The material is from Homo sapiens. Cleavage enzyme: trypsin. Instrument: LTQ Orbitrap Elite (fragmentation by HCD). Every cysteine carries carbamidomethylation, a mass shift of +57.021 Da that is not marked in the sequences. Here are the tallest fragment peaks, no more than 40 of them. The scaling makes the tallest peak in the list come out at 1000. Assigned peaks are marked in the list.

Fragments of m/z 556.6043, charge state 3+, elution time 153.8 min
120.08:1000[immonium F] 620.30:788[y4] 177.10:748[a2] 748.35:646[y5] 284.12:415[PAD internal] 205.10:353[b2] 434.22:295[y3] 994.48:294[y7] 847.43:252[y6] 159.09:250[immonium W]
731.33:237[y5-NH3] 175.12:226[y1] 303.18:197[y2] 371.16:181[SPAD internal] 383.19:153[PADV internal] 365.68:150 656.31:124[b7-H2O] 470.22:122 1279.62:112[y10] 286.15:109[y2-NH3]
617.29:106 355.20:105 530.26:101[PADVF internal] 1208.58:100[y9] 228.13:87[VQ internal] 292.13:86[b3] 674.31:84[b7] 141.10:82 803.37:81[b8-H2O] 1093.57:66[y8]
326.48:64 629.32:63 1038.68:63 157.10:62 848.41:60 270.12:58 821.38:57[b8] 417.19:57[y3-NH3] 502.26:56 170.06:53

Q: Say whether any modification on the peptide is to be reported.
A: No modifications to list.

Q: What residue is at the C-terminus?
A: Arginine, i.e. R.

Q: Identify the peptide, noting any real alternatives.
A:
1. GFSPADVFVQWMQR (99%)

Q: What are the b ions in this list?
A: b2, b3, b7 and b8.